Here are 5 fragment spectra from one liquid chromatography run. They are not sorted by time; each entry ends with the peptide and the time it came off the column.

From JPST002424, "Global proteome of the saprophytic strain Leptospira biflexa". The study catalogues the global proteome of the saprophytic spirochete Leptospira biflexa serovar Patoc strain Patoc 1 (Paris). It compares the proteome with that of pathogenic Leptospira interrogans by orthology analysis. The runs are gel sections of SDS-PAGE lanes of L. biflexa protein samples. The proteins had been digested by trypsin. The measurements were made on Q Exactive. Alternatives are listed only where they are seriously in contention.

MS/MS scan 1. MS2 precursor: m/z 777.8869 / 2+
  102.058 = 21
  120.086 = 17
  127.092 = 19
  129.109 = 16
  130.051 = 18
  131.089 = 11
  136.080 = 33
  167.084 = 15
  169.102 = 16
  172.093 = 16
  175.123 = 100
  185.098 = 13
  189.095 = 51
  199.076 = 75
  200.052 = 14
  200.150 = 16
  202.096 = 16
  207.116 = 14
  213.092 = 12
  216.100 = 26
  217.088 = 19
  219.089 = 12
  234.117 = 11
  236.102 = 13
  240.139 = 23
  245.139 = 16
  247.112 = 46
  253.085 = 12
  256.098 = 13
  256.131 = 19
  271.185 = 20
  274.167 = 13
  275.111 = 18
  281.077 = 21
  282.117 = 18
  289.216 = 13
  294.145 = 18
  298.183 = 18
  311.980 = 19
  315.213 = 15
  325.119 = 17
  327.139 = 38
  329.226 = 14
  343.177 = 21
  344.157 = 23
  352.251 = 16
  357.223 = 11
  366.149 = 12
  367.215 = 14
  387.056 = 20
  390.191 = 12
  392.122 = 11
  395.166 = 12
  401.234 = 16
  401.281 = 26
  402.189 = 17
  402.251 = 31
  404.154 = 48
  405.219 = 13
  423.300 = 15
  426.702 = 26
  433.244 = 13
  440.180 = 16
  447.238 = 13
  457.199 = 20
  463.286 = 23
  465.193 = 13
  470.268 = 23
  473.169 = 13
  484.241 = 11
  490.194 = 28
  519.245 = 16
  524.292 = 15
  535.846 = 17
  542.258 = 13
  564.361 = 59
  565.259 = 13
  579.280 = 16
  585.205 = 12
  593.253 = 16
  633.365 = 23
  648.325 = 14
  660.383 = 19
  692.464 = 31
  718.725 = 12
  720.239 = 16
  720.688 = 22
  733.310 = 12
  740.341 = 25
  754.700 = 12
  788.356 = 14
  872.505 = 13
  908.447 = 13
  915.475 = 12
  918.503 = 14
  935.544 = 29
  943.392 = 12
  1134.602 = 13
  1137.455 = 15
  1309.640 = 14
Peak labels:
* 175.123 = y1
* 564.361 = y4
* 404.154 = b3
* 247.112 = a2
* 136.080 = immonium Y
* 692.464 = y5
* 935.544 = y7
* 401.281 = y3
* 102.058 = immonium E
* 271.185 = y2-NH3
* 275.111 = b2
* 524.292 = y8-NH3++
* 1137.455 = b9-NH3
* 918.503 = y7-NH3
* 473.169 = b4-H2O
* 1134.602 = y9-NH3
Top hit: [-17.0265]-QYESEQDKYILR [0.99]
Elution time: 60.8 minutes

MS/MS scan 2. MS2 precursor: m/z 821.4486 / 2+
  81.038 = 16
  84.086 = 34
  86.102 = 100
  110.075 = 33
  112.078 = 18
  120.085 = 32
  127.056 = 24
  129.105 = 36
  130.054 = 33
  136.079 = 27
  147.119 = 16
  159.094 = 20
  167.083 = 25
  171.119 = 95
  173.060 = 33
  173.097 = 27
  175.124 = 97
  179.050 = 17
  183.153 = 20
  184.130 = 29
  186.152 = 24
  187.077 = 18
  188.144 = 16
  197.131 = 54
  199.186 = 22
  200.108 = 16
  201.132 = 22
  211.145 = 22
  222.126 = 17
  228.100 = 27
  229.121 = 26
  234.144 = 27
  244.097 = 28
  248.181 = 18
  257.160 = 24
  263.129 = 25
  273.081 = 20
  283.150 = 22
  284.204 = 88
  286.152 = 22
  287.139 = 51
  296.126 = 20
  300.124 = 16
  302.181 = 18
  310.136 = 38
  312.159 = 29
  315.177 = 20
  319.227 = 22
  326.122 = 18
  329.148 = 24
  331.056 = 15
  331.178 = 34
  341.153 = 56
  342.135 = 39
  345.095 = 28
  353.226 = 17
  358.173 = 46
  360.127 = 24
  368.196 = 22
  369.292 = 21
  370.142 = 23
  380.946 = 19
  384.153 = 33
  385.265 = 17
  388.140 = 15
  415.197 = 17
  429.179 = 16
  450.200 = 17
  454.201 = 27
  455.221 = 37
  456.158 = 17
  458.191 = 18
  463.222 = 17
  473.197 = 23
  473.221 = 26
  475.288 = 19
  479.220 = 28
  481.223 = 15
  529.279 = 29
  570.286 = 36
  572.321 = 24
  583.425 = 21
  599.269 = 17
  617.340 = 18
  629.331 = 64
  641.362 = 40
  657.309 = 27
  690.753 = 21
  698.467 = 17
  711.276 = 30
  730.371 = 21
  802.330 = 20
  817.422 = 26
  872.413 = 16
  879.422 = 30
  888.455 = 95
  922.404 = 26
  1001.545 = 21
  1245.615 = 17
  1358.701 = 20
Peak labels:
* 175.124 = y1
* 888.455 = y8
* 171.119 = b2
* 284.204 = b3
* 629.331 = y5
* 358.173 = internal IDE
* 641.362 = b6
* 455.221 = internal PEEV
* 817.422 = y7
* 257.160 = y2-NH3
* 1001.545 = y9
* 730.371 = y6
* 1358.701 = y12
* 1245.615 = y11
* 415.197 = internal STPE
Top hit: IGLIDEIASTPEEVR [0.99]
Elution time: 97.0 minutes

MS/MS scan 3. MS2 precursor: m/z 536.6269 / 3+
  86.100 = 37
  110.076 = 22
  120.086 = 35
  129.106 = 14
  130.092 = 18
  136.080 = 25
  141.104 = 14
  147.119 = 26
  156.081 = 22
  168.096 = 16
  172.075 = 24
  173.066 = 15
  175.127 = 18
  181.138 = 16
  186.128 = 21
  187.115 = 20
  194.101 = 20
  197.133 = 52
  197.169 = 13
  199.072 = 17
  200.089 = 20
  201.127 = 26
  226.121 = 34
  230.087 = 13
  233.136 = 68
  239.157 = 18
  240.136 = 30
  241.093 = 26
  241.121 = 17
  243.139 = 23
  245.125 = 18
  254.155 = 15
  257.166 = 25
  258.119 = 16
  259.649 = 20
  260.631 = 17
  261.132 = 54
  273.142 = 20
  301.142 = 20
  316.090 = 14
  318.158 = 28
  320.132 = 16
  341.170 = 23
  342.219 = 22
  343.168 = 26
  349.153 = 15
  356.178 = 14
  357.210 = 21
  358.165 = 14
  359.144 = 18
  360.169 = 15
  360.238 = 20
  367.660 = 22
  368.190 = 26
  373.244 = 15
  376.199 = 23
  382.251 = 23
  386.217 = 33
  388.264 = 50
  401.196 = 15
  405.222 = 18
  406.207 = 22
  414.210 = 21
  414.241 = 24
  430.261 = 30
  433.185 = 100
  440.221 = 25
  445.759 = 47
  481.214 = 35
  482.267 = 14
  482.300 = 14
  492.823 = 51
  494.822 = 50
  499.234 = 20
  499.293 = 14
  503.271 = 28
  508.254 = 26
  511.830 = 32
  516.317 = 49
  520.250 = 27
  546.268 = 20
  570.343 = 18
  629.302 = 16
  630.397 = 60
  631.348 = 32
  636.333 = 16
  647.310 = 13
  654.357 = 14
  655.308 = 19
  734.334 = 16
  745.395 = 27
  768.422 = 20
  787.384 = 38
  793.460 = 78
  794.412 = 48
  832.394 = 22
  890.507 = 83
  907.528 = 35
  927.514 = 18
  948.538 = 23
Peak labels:
* 433.185 = b4
* 890.507 = y7
* 793.460 = y6
* 233.136 = a2
* 630.397 = y5
* 261.132 = b2
* 197.133 = b2-CH4SO
* 388.264 = y3
* 445.759 = y7++
* 86.100 = immonium L/I
* 318.158 = b3
* 147.119 = y1
* 136.080 = immonium Y
* 257.166 = y2-H2O
* 406.207 = internal YLE
* 186.128 = y3-NH3++
* 546.268 = b5
* 130.092 = y1-NH3
* 629.302 = b6-H2O
* 254.155 = b3-CH4SO
* 654.357 = b7-CH4SO
* 499.293 = y4-H2O
* 482.267 = b5-CH4SO
* 129.106 = y1-H2O
* 647.310 = b6
Top hit: M[+15.9949]LGDITAPYLELQK [0.99]
Elution time: 93.3 minutes

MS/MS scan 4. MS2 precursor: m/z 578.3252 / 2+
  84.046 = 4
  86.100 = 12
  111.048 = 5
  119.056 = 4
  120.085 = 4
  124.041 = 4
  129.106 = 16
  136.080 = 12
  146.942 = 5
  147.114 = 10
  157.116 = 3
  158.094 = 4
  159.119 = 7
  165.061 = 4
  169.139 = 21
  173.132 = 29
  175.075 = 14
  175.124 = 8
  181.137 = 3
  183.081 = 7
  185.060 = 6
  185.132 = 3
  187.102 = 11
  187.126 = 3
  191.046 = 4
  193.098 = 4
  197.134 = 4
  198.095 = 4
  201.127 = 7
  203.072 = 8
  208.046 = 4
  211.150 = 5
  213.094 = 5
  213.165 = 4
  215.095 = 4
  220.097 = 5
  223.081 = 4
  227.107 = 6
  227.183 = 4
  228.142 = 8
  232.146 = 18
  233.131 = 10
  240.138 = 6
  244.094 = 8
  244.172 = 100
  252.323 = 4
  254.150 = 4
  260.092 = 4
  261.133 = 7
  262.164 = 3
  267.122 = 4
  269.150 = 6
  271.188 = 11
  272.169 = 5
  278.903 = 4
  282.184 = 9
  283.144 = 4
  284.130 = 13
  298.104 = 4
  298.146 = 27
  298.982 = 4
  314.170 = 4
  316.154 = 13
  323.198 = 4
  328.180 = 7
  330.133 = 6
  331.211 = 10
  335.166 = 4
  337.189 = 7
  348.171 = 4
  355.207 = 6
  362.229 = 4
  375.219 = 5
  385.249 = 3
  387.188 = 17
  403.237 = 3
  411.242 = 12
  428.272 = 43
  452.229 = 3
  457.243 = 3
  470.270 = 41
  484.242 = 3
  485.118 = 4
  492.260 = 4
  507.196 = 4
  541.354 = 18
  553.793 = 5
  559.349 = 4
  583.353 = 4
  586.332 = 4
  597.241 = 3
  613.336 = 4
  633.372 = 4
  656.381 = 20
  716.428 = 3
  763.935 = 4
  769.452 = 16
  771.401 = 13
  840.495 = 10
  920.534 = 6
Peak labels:
* 244.172 = y2
* 470.270 = y4
* 298.146 = b3-H2O
* 387.188 = b4
* 769.452 = y7
* 129.106 = y1-H2O
* 175.075 = a2
* 316.154 = b3
* 86.100 = immonium L/I
* 147.114 = y1
* 840.495 = y8
* 203.072 = b2
* 355.207 = y3-H2O
* 185.060 = b2-H2O
* 272.169 = internal SLA
* 583.353 = y5
* 84.046 = immonium E-H2O
* 254.150 = internal SLA-H2O
Top hit: DSLASVIPEPK [0.99]
Elution time: 72.1 minutes

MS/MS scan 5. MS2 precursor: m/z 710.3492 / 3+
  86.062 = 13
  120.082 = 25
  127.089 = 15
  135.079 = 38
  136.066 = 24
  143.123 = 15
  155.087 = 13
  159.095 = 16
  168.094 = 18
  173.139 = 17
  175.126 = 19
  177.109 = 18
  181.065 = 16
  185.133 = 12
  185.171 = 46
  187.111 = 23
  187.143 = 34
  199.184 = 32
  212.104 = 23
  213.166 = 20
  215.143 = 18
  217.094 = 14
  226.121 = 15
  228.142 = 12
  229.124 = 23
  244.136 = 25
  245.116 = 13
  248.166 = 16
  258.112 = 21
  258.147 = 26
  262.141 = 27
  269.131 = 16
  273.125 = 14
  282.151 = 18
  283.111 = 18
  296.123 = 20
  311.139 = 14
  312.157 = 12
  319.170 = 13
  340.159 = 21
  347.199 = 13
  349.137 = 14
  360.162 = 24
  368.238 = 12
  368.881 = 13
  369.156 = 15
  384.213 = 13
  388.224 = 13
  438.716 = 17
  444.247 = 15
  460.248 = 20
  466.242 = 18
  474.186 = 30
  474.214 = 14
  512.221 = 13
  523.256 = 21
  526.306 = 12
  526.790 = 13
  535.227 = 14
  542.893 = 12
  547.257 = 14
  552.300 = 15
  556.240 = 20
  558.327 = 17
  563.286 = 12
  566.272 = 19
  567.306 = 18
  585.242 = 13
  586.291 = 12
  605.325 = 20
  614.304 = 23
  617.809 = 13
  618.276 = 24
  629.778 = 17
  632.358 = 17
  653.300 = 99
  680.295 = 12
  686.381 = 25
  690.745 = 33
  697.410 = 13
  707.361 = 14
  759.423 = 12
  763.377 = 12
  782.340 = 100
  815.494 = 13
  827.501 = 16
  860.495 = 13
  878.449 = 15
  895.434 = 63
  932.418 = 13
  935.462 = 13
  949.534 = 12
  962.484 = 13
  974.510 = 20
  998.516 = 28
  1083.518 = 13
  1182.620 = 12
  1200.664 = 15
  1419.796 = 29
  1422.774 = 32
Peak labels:
* 782.340 = y6
* 653.300 = y5
* 895.434 = y7
* 185.171 = a2
* 120.082 = immonium F
* 360.162 = internal SSGQ
* 213.166 = b2
* 175.126 = y1
* 566.272 = y4
* 632.358 = b6
* 159.095 = immonium W
* 273.125 = y2-NH3
* 962.484 = b9
Top hit: VLQGYAGWSSGQLESEFDR [0.99]
Elution time: 94.5 minutes